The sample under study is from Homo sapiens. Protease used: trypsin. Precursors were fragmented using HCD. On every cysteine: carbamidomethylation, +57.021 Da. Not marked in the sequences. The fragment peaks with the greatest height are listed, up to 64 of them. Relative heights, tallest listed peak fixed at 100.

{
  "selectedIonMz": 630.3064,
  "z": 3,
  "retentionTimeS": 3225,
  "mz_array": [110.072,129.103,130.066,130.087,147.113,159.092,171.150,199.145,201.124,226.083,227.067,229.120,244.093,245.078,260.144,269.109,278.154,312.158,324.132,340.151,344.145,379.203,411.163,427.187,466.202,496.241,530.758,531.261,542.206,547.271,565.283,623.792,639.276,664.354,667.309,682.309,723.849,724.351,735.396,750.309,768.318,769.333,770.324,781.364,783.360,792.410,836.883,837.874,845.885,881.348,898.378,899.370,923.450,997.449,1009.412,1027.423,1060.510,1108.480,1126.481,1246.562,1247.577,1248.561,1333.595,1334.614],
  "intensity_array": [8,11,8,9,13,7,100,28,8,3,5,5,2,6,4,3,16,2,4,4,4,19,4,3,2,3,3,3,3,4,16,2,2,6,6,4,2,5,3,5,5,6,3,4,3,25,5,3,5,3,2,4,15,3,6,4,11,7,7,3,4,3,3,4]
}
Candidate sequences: {"VVQ[Deamidated]DLSGEHMGAVWTMK": "very high, 98%"}
Mods: deamidation on Q3
Elemental formula: C82H129N21O26S2
Calculated monoisotopic mass: 1887.8859 Da
Mass error: +6.1 ppm
Share of listed intensity explained: 74%
Backbone bonds with an ion: 13 of 16
Protein's organism: Homo sapiens
Precursor neutral mass: 1887.897 Da
Stretches of unproven order: G7-E8, G11-A12
Fragment matches: [(171.150, "a2"), (199.145, "b2"), (792.410, "y7"), (379.203, "y3"), (278.154, "y2"), (565.283, "y4"), (923.450, "y8"), (147.113, "y1"), (1060.510, "y9"), (129.103, "y1-H2O"), (130.087, "y1-NH3"), (201.124, "internal LS"), (110.072, "imm H"), (159.092, "imm W"), (664.354, "y5"), (667.309, "y12++"), (245.078, "internal Q[Deamidated]D"), (836.883, "y15-H2O++"), (229.120, "internal VQ[Deamidated]"), (845.885, "y15++"), (344.145, "internal VQ[Deamidated]D"), (411.163, "internal SGEH"), (781.364, "y14++"), (324.132, "internal GEH"), (260.144, "y2-H2O"), (547.271, "y4-H2O"), (269.109, "internal HM"), (531.261, "y9++ iso1"), (530.758, "y9++"), (623.792, "y11++"), (723.849, "y13++")]